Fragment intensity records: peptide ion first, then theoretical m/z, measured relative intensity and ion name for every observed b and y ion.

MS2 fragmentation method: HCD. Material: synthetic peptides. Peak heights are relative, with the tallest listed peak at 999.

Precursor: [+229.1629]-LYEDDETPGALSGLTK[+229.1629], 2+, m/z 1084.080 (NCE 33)
343.254 : 579 [b1] / 376.276 : 490 [y1] / 477.323 : 450 [y2] / 506.318 : 280 [b2] / 536.832 : 30 [y9++] / 590.407 : 110 [y3] / 635.360 : 280 [b3] / 647.429 : 300 [y4]
734.461 : 410 [y5] / 750.387 : 509 [b4] / 847.545 : 200 [y6] / 865.414 : 639 [b5] / 918.582 : 70 [y7] / 975.604 : 70 [y8] / 994.457 : 420 [b6] / 1072.656 : 999 [y9]
1095.504 : 609 [b7] / 1173.704 : 190 [y10] / 1249.579 : 60 [b9] / 1302.747 : 200 [y11] / 1320.616 : 130 [b10] / 1417.774 : 140 [y12] / 1433.700 : 80 [b11] / 1520.732 : 30 [b12]
1532.801 : 60 [y13] / 1577.753 : 20 [b13] / 1661.843 : 30 [y14] / 1690.837 : 20 [b14] / 1824.906 : 40 [y15]

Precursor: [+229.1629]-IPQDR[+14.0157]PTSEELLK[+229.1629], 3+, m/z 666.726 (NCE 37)
343.254 : 779 [b1] / 376.276 : 350 [y1] / 427.258 : 90 [b5++] / 489.360 : 240 [y2] / 568.366 : 50 [b3] / 573.334 : 30 [y8++] / 602.444 : 140 [y3] / 634.346 : 80 [b9++]
658.393 : 390 [y9++] / 683.393 : 230 [b4] / 698.867 : 130 [b10++] / 715.906 : 40 [y10++] / 731.486 : 100 [y4] / 755.409 : 50 [b11++] / 779.936 : 30 [y11++] / 811.951 : 50 [b12++]
828.462 : 999 [y12++] / 860.529 : 50 [y5] / 947.561 : 80 [y6] / 1048.609 : 30 [y7] / 1145.661 : 120 [y8]

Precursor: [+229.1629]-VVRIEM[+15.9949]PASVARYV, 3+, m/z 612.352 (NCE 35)
118.086 : 80 [y1] / 281.150 : 310 [y2] / 292.708 : 230 [b3++] / 329.239 : 190 [b1] / 349.250 : 40 [b4++] / 413.771 : 949 [b5++] / 428.307 : 130 [b2] / 431.743 : 270 [y8++]
437.251 : 50 [y3] / 487.289 : 260 [b6++] / 508.288 : 230 [y4] / 571.334 : 200 [b8++] / 607.356 : 509 [y5] / 614.850 : 230 [b9++] / 664.384 : 230 [b10++] / 694.388 : 440 [y6]
699.902 : 170 [b11++] / 765.425 : 270 [y7] / 826.535 : 60 [b5] / 862.478 : 999 [y8] / 1009.514 : 70 [y9]

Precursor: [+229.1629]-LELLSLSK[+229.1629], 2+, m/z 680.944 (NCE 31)
343.254 : 423 [b1] / 376.276 : 269 [y1] / 463.308 : 500 [y2] / 472.297 : 692 [b2] / 576.392 : 307 [y3] / 585.381 : 577 [b3] / 663.424 : 999 [y4] / 698.465 : 653 [b4]
776.508 : 538 [y5] / 785.497 : 346 [b5] / 889.592 : 500 [y6] / 898.581 : 192 [b6] / 985.613 : 192 [b7] / 1018.635 : 653 [y7]

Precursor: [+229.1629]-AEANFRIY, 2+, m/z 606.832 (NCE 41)
182.081 : 90 [y1] / 295.165 : 50 [y2] / 301.207 : 180 [b1] / 430.250 : 450 [b2] / 451.266 : 70 [y3] / 459.753 : 420 [b6++] / 501.287 : 420 [b3] / 615.330 : 999 [b4]
712.378 : 80 [y5] / 762.398 : 440 [b5] / 783.415 : 390 [y6] / 912.457 : 180 [y7]

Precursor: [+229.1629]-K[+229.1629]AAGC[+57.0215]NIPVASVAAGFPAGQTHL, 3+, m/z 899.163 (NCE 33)
269.161 : 120 [y2] / 362.193 : 10 [y7++] / 365.255 : 20 [b3++] / 370.208 : 70 [y3] / 473.781 : 90 [b5++] / 498.267 : 20 [y4] / 530.802 : 999 [b6++] / 555.289 : 70 [y5]
587.344 : 899 [b7++] / 626.326 : 20 [y6] / 635.871 : 50 [b8++] / 658.465 : 20 [b2] / 685.405 : 200 [b9++] / 720.924 : 150 [b10++] / 723.378 : 310 [y7] / 729.502 : 20 [b3]
764.440 : 100 [b11++] / 786.524 : 10 [b4] / 813.974 : 30 [b12++] / 849.492 : 60 [b13++] / 870.447 : 30 [y8] / 885.011 : 20 [b14++] / 913.522 : 30 [b15++] / 927.468 : 80 [y9]
946.554 : 10 [b5] / 998.505 : 70 [y10] / 1060.597 : 130 [b6] / 1069.542 : 80 [y11] / 1168.611 : 20 [y12] / 1173.681 : 130 [b7] / 1255.643 : 40 [y13] / 1326.680 : 30 [y14]
1369.803 : 10 [b9] / 1522.801 : 50 [y16]

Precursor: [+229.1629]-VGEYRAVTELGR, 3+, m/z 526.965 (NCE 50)
175.119 : 779 [y1] / 232.140 : 220 [y2] / 329.239 : 400 [b1] / 345.224 : 519 [y3] / 386.260 : 420 [b2] / 417.737 : 260 [b5++] / 453.256 : 90 [b6++] / 474.267 : 140 [y4]
515.303 : 999 [b3] / 532.796 : 140 [y9++] / 575.315 : 400 [y5] / 674.383 : 300 [y6] / 678.366 : 180 [b4] / 745.420 : 340 [y7]

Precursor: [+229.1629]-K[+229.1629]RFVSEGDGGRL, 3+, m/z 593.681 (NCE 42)
132.102 : 90 [y1] / 288.203 : 30 [y2] / 294.218 : 30 [b1++] / 372.268 : 140 [b2++] / 402.246 : 999 [y4] / 445.802 : 40 [b3++] / 495.337 : 30 [b4++] / 517.273 : 20 [y5]
538.853 : 30 [b5++] / 574.294 : 140 [y6] / 587.428 : 50 [b1] / 603.374 : 110 [b6++] / 631.885 : 60 [b7++] / 689.398 : 470 [b8++] / 717.909 : 120 [b9++] / 746.420 : 490 [b10++]
790.369 : 80 [y8] / 889.437 : 40 [y9] / 1036.506 : 60 [y10]

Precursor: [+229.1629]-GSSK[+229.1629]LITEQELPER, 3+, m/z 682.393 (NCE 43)
175.119 : 999 [y1] / 287.192 : 120 [b1] / 304.162 : 30 [y2] / 374.224 : 140 [b2] / 401.214 : 430 [y3] / 409.760 : 360 [b4++] / 461.256 : 100 [b3] / 466.302 : 519 [b5++]
514.298 : 549 [y4] / 522.845 : 380 [b6++] / 573.368 : 260 [b7++] / 637.890 : 440 [b8++] / 643.341 : 100 [y5] / 701.919 : 390 [b9++] / 766.440 : 280 [b10++] / 771.400 : 200 [y6]
818.514 : 50 [b4] / 900.442 : 100 [y7] / 931.598 : 40 [b5] / 936.030 : 30 [b13++] / 1001.490 : 200 [y8] / 1114.574 : 90 [y9] / 1227.658 : 70 [y10]

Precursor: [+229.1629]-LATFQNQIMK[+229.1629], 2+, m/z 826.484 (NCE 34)
343.254 : 759 [b1] / 376.276 : 999 [y1] / 414.291 : 539 [b2] / 507.316 : 639 [y2] / 515.339 : 490 [b3] / 620.400 : 320 [y3] / 662.407 : 400 [b4] / 748.459 : 180 [y4]
790.466 : 290 [b5] / 862.502 : 320 [y5] / 904.509 : 150 [b6] / 990.560 : 210 [y6] / 1032.568 : 310 [b7] / 1137.629 : 180 [y7] / 1145.652 : 210 [b8] / 1238.677 : 160 [y8]
1276.692 : 140 [b9] / 1309.714 : 240 [y9]

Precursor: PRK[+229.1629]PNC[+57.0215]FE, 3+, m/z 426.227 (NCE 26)
148.060 : 270 [y1] / 254.161 : 80 [b2] / 295.129 : 120 [y2] / 306.213 : 120 [b3++] / 354.740 : 30 [b4++] / 411.761 : 500 [b5++] / 455.159 : 10 [y3] / 491.776 : 999 [b6++]
512.260 : 10 [y6++] / 565.311 : 500 [b7++] / 590.311 : 30 [y7++] / 666.255 : 10 [y5]

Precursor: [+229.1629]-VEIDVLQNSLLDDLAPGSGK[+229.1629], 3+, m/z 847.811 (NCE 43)
329.239 : 80 [b1] / 337.705 : 70 [y5++] / 376.276 : 100 [y1] / 433.297 : 120 [y2] / 458.281 : 180 [b2] / 520.329 : 140 [y3] / 571.365 : 110 [b3] / 577.351 : 220 [y4]
674.403 : 999 [y5] / 686.392 : 919 [b4] / 745.441 : 150 [y6] / 785.461 : 859 [b5] / 858.525 : 30 [y7] / 898.545 : 509 [b6] / 1026.603 : 170 [b7] / 1140.646 : 50 [b8]
1227.678 : 30 [b9]